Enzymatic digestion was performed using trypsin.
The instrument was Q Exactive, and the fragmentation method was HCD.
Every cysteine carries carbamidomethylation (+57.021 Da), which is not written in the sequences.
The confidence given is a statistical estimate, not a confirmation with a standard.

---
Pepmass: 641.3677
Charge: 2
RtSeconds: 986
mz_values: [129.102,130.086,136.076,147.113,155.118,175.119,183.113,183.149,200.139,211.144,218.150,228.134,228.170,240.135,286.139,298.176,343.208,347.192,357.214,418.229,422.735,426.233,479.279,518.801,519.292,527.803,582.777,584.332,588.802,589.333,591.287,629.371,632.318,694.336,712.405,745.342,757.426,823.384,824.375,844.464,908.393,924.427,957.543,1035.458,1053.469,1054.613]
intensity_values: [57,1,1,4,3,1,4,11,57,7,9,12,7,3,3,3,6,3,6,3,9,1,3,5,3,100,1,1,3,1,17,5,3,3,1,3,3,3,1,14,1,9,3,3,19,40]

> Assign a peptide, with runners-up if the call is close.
{"NIPISQTGKPAR": "99%"}

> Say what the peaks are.
y(1) (175.119) | y(3) (343.208) | y(6) (629.371) | y(7) (757.426) | y(8) (844.464) | y(8) 2+ (422.735) | y(9) (957.543) | y(9) 2+ (479.279) | y(10) (1054.613) | y(10) 2+ (527.803) | b(2) (228.134) | b(10) 2+ (518.801) | y(10)-NH3 2+ (519.292) | a(2) (200.139) | int. IP-CO (183.149) | int. IP (211.144) | int. PIS (298.176) | int. PISQ (426.233)
Probably mixed in: VKETEEFAEAK/2 at m/z 640.82, with y(1) (147.113) | y(2) (218.150) | b(2) (228.170) | y(3) (347.192) | b(3) (357.214) | y(4) (418.229) | y(6) (694.336) | y(7) (823.384) | y(8) (924.427) | y(9) (1053.469)